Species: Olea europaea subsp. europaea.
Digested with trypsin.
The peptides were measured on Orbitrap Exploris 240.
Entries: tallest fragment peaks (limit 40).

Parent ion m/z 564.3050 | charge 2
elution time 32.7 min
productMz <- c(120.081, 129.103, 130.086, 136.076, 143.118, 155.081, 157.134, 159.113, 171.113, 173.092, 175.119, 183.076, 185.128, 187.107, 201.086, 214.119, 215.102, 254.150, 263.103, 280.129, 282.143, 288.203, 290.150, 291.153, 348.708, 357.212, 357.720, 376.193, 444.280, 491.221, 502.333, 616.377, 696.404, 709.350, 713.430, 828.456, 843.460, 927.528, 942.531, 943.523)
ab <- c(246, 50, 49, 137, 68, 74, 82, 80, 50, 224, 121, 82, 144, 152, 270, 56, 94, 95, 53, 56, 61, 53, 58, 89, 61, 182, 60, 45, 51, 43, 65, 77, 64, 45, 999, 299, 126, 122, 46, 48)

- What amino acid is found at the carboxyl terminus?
  Arginine, written R.

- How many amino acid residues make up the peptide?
  A total of 10 residues.

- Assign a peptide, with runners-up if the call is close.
  EAVDPNTLLR (99%)

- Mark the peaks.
  143.12 = int. AV-CO | 171.11 = int. AV | 173.09 = a2 | 175.12 = y1 | 183.08 = b2-H2O | 187.11 = int. VD-CO | 201.09 = b2 | 215.10 = int. VD | 282.14 = b3-H2O | 288.20 = y2 | 348.71 = y6-NH3^2 | 502.33 = y4 | 616.38 = y5 | 696.40 = y6-NH3 | 713.43 = y6 | 828.46 = y7 | 927.53 = y8

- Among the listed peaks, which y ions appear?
  y1, y2, y4, y5, y6, y7 and y8.

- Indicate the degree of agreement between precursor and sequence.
  theoretical_mz=564.3064; error=-2.5 ppm.